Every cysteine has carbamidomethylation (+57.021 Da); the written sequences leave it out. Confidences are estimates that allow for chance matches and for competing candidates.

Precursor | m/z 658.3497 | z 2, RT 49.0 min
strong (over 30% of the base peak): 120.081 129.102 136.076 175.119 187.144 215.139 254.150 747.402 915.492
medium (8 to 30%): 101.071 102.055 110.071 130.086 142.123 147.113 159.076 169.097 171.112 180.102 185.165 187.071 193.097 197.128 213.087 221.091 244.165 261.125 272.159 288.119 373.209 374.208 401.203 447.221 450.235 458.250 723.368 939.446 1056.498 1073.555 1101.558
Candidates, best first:
#1 ITGEPAPTVTW(ox)K (0.75)
Fragment assignments:
102.06 immonium E
129.10 y(1)-H2O
130.09 y(1)-NH3
147.11 y(1)
159.08 internal TG
169.10 internal PA
187.07 internal GE
187.14 a(2)
197.13 b(2)-H2O
215.14 b(2)
244.17 a(3)
254.15 b(3)-H2O
272.16 b(3)
288.12 internal TGE
373.21 a(4)
374.21 y(6)(2+)
401.20 b(4)
450.24 y(3)
458.25 y(8)(2+)
747.40 y(6)
915.49 y(8)
1101.56 y(10)

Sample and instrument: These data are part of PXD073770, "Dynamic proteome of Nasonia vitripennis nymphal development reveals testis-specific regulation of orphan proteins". Source species: Nasonia vitripennis. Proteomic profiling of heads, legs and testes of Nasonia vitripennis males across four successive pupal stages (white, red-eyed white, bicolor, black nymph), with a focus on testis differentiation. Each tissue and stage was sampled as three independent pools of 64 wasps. Digestion enzyme: trypsin. Spectrometer: Q Exactive HF.